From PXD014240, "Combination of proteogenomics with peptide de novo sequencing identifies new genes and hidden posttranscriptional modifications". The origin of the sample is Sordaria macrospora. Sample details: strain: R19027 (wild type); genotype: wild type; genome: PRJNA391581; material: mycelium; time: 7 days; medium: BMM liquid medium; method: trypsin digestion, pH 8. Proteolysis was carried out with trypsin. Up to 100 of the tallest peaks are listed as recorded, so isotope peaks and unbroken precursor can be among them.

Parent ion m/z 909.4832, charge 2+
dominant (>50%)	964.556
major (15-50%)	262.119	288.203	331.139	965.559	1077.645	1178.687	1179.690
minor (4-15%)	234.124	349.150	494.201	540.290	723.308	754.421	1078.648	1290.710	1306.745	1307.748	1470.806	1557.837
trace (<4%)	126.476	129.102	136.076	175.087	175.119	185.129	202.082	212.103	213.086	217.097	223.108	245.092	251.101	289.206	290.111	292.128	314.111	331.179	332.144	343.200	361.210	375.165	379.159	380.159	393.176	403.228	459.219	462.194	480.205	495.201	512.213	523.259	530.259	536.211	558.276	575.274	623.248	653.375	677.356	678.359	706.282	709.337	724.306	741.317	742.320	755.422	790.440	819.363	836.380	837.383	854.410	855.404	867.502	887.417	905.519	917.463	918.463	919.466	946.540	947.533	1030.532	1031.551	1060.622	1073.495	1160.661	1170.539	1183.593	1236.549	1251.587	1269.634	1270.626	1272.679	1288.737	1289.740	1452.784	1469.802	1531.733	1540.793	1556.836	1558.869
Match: NFSYQTLPITIHDIR
Probability correct: 0.99
Next best: none
Modified residues: none
Theoretical neutral mass: 1816.9472 Da
Mass error: +2.6 ppm
Share of listed intensity explained: 83%
Source protein: 7alpha-cephem-methoxylase P8 chain (SMACR_02342, A0A8S8ZXA4)
Position in protein: 51-65
Observed mass: 1816.952 Da
Residues the ladder does not order: N1-F2
Fragment ions: 136.076 -> Y immonium, 175.119 -> y1, 223.108 -> internal SY-CO, 234.124 -> a2, 245.092 -> b2-NH3, 251.101 -> internal SY, 262.119 -> b2, 288.203 -> y2, 289.206 -> y2 M+1, 292.128 -> internal YQ, 331.139 -> b3-H2O, 332.144 -> b3-H2O M+1, 343.200 -> internal QTL, 349.150 -> b3, 375.165 -> internal YQT-H2O, 379.159 -> internal SYQ, 380.159 -> internal SYQ M+1, 393.176 -> internal YQT, 403.228 -> y3, 480.205 -> internal SYQT, 494.201 -> b4-H2O, 495.201 -> b4-H2O M+1, 512.213 -> b4, 523.259 -> y4-NH3, 540.290 -> y4, 623.248 -> b5-NH3, 653.375 -> y5, 677.356 -> internal PITIHD, 678.359 -> internal PITIHD M+1, 723.308 -> b6-H2O, 724.306 -> b6-H2O M+1, 741.317 -> b6, 742.320 -> b6 M+1, 754.421 -> y6, 755.422 -> y6 M+1, 854.410 -> b7, 867.502 -> y7, 946.540 -> y8-H2O, 947.533 -> y8-NH3, 964.556 -> y8, 965.559 -> y8 M+1, 1060.622 -> y9-NH3, 1077.645 -> y9, 1078.648 -> y9 M+1, 1160.661 -> y10-H2O, 1178.687 -> y10, 1179.690 -> y10 M+1, 1288.737 -> y11-H2O, 1306.745 -> y11, 1307.748 -> y11 M+1, 1452.784 -> y12-NH3, 1469.802 -> y12, 1556.836 -> y13